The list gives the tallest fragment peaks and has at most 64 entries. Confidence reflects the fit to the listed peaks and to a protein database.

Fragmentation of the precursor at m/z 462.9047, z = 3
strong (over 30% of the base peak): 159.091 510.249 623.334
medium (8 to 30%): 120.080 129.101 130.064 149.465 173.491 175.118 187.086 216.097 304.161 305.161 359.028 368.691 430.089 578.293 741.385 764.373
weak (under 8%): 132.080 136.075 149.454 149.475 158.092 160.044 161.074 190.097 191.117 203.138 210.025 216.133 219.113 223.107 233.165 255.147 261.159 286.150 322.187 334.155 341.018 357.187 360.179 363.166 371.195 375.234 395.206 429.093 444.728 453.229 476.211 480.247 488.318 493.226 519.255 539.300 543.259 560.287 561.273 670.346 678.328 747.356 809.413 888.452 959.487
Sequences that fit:
1. SKTNFWIGMFR | very high
Modifications: none
Share of listed intensity explained: 56%
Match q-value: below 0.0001
Protein match: Macrophage mannose receptor 1 (Mrc1, Q61830)
Position in protein: 1290-1300
Protein's organism: Mus musculus
Measured neutral mass: 1385.692 Da
Order not shown by the fragments: S1-K2, T3-F5
Peak labels:
175.118,y1
322.187,y2
453.229,y3
510.249,y4
623.334,y5
809.413,y6
216.133,b2
578.293,b5
764.373,b6
158.092,y1-NH3
305.161,y2-NH3
493.226,y4-NH3
560.287,b5-H2O
216.097,int TN
334.155,int FW
363.166,int TNF
120.080,imm(F)
159.091,imm(W)

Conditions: The sample was prepared from Mus musculus. The proteins underwent trypsin digestion. Fragmentation: HCD; instrument: Orbitrap Fusion Lumos.